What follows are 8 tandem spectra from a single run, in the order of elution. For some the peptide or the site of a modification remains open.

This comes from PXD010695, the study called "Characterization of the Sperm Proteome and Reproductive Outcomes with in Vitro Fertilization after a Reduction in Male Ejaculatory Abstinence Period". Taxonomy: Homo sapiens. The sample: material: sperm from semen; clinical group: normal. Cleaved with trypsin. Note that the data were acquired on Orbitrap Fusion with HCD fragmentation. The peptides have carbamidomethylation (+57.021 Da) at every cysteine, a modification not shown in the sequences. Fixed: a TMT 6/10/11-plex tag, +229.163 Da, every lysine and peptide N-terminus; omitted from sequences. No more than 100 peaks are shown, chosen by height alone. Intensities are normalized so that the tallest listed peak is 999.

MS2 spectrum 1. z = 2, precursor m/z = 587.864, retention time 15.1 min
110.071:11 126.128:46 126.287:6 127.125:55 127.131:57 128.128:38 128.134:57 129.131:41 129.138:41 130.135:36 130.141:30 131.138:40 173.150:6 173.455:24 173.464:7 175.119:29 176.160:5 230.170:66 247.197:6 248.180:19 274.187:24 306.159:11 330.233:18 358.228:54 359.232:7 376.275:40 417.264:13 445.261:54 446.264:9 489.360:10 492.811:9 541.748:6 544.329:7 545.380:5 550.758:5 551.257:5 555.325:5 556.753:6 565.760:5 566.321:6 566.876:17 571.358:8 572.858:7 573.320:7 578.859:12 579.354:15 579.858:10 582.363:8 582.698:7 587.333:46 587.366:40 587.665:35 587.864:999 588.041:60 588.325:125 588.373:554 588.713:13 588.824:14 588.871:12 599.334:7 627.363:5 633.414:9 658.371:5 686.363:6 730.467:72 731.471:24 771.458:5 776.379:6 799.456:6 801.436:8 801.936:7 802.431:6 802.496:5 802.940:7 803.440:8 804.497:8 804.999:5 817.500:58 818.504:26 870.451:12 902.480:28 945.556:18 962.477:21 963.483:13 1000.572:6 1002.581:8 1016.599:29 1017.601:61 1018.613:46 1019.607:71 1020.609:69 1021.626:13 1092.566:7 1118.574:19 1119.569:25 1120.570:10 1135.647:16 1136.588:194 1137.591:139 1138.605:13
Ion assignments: 376.28 [y1 +K] | 489.36 [y2 +L] | 633.41 [y4 +GS] | 730.47 [y5 +P] | 817.50 [y6 +S] | 358.23 [b1 +Q] | 445.26 [b2 +S] | 599.33 [b4 +PG] | 686.36 [b5 +S] | 799.46 [b6 +L] | 330.23 [a1] | 417.26 [a2] | 658.37 [a5] | 771.46 [a6] | 578.86 [precursor-H2O 2+] | 579.35 [precursor-NH3 2+] | 587.86 [precursor 2+] | 230.17 [cleaved tag] | 126.13 [reporter ion] | 127.13 [reporter ion] | 127.13 [reporter ion] | 128.13 [reporter ion] | 128.13 [reporter ion] | 129.13 [reporter ion] | 129.14 [reporter ion] | 130.14 [reporter ion] | 130.14 [reporter ion] | 131.14 [reporter ion] | 359.23 [b1 13C] | 446.26 [b2 13C] | 579.86 [precursor-NH3 2+ 13C] | 731.47 [y5 13C] | 818.50 [y6 13C]
Candidate: QSPGSLK 75%

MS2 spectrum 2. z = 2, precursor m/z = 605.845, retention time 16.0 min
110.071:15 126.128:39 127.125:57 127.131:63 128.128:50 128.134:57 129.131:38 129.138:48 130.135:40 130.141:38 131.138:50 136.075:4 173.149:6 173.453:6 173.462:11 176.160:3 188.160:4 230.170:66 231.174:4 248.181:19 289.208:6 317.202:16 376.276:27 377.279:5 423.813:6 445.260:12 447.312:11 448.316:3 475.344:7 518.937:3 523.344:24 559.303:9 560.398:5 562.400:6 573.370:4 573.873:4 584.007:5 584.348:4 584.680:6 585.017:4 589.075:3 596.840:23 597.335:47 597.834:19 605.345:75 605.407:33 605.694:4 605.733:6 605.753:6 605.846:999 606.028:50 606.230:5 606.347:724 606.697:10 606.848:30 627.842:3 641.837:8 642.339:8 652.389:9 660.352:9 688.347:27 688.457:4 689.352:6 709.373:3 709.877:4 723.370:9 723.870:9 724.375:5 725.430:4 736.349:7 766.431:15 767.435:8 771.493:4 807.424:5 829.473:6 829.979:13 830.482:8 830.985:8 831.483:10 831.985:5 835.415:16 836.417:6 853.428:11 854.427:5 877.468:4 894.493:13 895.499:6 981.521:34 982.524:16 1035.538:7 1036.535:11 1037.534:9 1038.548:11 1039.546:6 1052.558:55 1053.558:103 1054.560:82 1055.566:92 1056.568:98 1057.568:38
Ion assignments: no assignments
Candidate: not identified

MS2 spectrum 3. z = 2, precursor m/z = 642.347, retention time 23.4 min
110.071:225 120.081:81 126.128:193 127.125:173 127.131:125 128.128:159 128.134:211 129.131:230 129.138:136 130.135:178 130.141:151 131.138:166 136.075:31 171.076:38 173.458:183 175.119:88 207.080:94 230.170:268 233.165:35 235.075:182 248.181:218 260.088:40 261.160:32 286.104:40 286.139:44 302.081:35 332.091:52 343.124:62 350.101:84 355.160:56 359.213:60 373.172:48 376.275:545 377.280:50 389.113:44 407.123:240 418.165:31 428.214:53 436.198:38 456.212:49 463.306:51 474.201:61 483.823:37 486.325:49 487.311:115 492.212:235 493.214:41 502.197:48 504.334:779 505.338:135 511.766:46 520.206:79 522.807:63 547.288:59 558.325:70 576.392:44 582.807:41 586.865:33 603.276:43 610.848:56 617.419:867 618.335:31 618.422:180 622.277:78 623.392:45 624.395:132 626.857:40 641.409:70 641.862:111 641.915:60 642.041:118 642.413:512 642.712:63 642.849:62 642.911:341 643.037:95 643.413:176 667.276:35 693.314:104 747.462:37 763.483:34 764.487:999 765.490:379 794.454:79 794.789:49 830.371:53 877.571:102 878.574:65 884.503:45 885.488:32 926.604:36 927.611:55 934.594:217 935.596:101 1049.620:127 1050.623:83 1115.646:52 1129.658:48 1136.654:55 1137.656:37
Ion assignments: no assignments
Candidate: no peptide assigned

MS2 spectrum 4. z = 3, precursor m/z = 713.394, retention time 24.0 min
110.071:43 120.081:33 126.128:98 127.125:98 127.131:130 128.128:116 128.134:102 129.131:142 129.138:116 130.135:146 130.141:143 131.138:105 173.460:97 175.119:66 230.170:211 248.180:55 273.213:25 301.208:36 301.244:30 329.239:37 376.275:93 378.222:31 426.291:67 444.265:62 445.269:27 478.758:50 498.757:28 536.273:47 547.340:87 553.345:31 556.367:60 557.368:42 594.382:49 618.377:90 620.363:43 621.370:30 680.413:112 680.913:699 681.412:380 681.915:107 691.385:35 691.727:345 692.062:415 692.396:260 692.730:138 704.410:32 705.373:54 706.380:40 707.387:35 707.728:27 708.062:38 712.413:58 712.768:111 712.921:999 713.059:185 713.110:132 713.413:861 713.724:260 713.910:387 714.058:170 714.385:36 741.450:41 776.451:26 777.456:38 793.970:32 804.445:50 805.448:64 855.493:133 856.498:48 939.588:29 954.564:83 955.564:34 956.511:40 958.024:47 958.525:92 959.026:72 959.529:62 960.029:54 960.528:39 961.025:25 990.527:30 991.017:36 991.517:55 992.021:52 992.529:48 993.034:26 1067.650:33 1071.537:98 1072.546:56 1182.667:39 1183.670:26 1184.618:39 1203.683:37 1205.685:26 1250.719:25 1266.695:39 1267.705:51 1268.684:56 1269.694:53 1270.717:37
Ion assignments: no assignments
Candidate: none found

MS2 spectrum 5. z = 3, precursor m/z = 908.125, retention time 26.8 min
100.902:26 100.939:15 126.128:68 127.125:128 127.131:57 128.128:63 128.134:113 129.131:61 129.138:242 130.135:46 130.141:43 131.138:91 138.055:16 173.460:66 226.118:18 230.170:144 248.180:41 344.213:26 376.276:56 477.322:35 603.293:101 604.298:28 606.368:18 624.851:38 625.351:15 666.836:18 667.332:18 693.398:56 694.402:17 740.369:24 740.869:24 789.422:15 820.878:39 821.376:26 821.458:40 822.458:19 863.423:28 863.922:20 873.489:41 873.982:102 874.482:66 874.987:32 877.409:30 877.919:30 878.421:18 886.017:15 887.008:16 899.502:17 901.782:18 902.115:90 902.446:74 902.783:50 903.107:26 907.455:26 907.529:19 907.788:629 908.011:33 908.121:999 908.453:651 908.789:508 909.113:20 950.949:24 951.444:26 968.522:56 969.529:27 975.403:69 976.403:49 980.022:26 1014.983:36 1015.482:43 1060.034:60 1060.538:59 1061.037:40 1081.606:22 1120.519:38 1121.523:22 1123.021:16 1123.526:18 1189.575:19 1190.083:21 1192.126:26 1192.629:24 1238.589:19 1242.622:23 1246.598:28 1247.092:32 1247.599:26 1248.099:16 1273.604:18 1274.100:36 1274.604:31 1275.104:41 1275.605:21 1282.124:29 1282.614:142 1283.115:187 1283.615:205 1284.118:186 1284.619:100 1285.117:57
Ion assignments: no assignments
Candidate: unknown

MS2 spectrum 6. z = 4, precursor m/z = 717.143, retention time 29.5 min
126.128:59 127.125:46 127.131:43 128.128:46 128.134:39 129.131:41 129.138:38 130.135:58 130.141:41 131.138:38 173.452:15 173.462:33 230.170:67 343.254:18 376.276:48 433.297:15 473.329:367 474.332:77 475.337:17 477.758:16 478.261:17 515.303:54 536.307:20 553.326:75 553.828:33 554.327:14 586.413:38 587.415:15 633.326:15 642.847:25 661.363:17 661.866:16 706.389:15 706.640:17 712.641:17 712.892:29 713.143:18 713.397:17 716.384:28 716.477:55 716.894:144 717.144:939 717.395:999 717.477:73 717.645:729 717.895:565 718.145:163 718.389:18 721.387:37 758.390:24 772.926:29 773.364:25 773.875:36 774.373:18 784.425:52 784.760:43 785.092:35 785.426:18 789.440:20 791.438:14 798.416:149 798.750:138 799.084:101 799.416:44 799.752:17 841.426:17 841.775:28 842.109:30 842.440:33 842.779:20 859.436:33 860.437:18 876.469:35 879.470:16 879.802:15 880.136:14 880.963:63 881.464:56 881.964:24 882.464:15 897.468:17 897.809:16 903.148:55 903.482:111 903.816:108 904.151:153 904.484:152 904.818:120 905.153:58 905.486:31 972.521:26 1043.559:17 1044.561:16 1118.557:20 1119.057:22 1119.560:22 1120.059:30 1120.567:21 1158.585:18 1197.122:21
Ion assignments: no assignments
Candidate: unknown

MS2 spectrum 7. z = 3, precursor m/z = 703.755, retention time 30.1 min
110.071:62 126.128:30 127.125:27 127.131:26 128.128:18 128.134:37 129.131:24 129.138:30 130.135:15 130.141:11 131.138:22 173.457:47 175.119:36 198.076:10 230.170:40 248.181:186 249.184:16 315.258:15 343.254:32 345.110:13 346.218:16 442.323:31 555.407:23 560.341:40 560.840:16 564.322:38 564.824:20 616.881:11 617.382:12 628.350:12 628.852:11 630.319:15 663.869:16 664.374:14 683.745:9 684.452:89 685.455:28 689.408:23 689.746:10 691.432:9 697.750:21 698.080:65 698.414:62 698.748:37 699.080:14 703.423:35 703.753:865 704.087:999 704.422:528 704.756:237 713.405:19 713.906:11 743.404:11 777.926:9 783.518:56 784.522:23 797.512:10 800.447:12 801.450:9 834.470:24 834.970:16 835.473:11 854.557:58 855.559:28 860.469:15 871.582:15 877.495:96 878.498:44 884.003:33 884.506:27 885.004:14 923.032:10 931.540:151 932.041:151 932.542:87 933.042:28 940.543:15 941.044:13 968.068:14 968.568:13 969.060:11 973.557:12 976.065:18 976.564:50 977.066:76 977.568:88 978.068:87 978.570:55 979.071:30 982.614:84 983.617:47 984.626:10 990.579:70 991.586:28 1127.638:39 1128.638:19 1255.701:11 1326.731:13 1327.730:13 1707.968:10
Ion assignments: no assignments
Candidate: unassigned

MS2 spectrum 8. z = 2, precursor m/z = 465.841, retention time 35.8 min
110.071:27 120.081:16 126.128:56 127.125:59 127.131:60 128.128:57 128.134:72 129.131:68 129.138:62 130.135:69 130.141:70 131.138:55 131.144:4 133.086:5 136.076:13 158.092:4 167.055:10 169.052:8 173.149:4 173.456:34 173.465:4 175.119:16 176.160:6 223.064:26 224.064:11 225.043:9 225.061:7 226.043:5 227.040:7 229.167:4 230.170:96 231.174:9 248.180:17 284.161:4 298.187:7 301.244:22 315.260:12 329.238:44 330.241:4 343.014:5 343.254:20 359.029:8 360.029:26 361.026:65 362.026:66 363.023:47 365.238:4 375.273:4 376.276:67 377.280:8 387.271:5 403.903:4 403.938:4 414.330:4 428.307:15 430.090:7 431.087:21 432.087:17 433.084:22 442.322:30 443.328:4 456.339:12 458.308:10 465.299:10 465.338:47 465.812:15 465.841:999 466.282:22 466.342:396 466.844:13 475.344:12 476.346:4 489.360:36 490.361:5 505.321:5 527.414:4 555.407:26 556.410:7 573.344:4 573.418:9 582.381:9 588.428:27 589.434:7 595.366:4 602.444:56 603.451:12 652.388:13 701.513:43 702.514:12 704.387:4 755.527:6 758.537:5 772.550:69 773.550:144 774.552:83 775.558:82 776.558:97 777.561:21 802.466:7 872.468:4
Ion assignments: no assignments
Candidate: unknown